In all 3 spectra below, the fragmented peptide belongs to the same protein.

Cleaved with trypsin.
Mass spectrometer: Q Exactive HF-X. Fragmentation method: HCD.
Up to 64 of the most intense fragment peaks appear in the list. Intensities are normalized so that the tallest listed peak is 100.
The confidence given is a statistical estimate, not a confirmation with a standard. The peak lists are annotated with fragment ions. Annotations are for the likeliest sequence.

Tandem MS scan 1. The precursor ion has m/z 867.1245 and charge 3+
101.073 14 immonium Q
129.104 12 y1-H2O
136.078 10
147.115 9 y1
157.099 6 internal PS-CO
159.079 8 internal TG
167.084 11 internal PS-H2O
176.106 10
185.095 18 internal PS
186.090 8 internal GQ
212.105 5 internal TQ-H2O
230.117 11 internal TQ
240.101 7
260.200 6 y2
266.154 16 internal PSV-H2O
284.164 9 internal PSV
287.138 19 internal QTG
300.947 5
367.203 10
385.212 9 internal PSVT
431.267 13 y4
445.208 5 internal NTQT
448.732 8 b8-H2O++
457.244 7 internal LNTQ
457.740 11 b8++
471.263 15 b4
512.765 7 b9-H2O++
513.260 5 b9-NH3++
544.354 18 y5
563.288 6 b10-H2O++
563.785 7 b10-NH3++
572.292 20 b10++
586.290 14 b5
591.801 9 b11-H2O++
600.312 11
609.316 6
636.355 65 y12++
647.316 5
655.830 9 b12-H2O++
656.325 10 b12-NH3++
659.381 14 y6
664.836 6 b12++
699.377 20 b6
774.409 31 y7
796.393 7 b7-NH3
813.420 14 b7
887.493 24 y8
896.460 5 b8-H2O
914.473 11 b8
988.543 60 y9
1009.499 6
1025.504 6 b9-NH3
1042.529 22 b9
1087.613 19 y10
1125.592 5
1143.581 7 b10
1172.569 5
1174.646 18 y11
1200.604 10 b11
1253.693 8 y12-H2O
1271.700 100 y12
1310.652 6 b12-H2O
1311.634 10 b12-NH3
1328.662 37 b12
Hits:
* KDQVDLNTQTGQPSVTIDDLGNLK (0.99)

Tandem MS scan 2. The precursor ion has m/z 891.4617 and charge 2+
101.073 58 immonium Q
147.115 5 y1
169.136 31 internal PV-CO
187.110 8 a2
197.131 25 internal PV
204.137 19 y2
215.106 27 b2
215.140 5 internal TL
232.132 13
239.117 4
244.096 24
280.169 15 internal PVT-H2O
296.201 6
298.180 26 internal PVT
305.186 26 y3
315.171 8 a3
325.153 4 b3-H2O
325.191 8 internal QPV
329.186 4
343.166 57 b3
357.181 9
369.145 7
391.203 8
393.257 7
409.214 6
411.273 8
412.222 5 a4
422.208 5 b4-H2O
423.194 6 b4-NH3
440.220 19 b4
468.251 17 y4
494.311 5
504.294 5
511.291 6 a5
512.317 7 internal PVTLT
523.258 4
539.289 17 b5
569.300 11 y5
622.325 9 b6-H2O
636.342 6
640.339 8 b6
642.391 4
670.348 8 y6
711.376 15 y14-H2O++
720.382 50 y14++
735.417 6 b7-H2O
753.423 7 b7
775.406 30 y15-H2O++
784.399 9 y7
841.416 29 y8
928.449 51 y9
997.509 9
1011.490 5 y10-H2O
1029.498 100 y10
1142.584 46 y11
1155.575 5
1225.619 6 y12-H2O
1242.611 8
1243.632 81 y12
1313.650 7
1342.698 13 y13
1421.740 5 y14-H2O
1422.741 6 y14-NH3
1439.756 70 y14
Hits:
* VDQPVTLTSGNTTYTGK (0.99)
Probably co-isolated: GGEIIASGTPEEVANNPK (2+, m/z 891.96): 244.10 (b3); 357.18 (b4); 997.51 (y9); 1155.58 (y11); 1242.61 (y12); 1313.65 (y13)

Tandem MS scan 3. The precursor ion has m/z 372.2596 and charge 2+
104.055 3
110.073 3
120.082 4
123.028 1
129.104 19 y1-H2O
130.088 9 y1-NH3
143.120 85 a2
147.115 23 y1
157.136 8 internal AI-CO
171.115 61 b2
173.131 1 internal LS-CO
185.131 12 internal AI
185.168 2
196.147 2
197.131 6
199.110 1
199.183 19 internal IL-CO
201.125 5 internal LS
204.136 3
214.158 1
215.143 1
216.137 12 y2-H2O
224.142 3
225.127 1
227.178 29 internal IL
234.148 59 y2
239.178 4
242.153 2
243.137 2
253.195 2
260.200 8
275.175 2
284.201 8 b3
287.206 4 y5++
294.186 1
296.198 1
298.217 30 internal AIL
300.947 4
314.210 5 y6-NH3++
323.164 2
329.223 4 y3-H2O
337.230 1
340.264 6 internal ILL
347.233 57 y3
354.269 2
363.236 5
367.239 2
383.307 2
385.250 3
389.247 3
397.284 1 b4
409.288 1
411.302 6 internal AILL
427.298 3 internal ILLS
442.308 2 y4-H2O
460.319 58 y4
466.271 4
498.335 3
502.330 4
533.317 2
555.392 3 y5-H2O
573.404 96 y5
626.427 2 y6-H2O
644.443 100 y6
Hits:
* VAILLSK (0.99)

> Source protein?
HlyD family efflux transporter periplasmic adaptor subunit (RAK27_02255, A0AAW9JQ85, Carnobacterium maltaromaticum).

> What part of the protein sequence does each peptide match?
KDQVDLNTQTGQPSVTIDDLGNLK (110-133), VAILLSK (134-140), VDQPVTLTSGNTTYTGK (148-164).

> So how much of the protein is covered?
Coverage: 48 of 286 residues, 17%.